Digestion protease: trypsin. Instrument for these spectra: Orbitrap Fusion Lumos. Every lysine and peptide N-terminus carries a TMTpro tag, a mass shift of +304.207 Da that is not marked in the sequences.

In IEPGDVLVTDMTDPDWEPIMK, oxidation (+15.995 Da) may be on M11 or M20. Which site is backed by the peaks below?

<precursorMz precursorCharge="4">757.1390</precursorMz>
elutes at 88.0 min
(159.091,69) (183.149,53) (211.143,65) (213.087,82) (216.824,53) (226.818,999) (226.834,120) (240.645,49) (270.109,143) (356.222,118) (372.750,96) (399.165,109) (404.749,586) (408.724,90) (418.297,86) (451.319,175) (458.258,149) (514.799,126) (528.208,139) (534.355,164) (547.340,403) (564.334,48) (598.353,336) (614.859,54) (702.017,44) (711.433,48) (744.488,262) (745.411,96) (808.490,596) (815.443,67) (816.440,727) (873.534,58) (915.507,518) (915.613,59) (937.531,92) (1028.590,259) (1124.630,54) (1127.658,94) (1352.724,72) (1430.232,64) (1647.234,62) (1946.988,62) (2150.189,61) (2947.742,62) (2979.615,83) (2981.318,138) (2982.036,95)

There is a fit between y4^2 at 404.749, y2 at 598.353 and y4 at 808.490 and M20, and none between y4^2 at 404.749, y2 at 598.353 and y4 at 808.490 and M11. M20 carries the modification: IEPGDVLVTDMTDPDWEPIM[Oxidation]K.

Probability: 99%
Fragment annotation: 816.440 b5, 808.490 y4, 404.749 y4^2, 915.507 b6, 547.340 b2, 598.353 y2, 744.488 y4-CH4SO, 1028.590 b7, 451.319 y1, 534.355 y2-CH4SO, 270.109 internal PGD, 528.208 internal PDWE, 356.222 y3^2, 399.165 internal PDW, 372.750 y4-CH4SO^2, 1127.658 b8, 937.531 y5, 418.297 b1, 213.087 internal DP, 159.091 imm. W, 211.143 internal PI, 873.534 y5-CH4SO, 183.149 internal PI-CO, 711.433 y3